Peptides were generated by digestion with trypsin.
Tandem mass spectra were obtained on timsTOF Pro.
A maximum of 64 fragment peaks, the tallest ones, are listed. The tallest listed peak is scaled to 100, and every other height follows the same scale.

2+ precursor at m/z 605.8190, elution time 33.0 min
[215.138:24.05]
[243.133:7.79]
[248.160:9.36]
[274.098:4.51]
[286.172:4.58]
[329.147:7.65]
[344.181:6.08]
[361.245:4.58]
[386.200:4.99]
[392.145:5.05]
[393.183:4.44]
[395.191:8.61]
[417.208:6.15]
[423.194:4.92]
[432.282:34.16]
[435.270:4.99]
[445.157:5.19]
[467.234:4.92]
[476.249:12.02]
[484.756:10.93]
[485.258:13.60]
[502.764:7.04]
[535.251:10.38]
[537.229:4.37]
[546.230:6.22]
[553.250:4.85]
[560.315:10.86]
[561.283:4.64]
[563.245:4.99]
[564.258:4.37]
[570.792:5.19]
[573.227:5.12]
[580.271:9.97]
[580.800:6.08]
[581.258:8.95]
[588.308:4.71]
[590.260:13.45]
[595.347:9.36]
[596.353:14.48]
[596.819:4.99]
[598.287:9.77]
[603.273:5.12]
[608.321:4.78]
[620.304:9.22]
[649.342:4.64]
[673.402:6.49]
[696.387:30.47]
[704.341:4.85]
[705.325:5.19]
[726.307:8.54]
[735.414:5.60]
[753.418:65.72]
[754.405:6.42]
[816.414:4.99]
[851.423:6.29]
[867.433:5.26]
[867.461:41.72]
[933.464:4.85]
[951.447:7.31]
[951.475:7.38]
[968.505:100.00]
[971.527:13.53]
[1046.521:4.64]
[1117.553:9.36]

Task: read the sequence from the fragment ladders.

The precursor appears at m/z 605.8190 with charge 2+; its neutral mass is 1209.623 Da.

The y ladder begins at 19.018 (water plus a proton) and is read from the C-terminus:
y2 248.160: +229.142 = tentatively K + T, order unknown
y3 361.245: +113.085 = L/I
y4 432.282: +71.037 = A
y5 595.347: +163.065 = Y
y6 696.387: +101.040 = T
y7 753.418: +57.031 = G
y8 867.461: +114.043 = N
y9 968.505: +101.044 = T
The last y ion falls 242.13 short of MH+, which corresponds to tentatively E + L/I, or K + N, order unknown

b ions read from the N-terminal end; the starting point is a proton (1.007):
b2 243.133: +242.126 = tentatively E + L/I, or K + N, order unknown
b3 344.181: +101.048 = T

So far the sequence reads [242.126 Da]TNGTYAL[229.142 Da], with masses in place of the unread parts. Read L as L or I.

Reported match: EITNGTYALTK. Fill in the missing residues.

The gap of 242.126 is EI, calculated 242.127.
The gap of 229.142 is TK, calculated 229.143.
Its calculated mass is 1209.624 Da, and the precursor gives 1209.623.

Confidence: 99%
Matched peaks: 248.16: y2+ +TK, 361.25: y3+ +L, 432.28: y4+ +A, 595.35: y5+ +Y, 696.39: y6+ +T, 753.42: y7+ +G, 867.46: y8+ +N, 968.51: y9+ +T, 484.76: y9++, 243.13: b2+ +EI, 344.18: b3+ +T, 735.41: y7-H2O+, 951.48: y9-NH3+, 476.25: y9-NH3++, 598.29: b6-H2O+, 1046.52: b10-H2O+, 215.14: a2+, 596.82: precursor-H2O++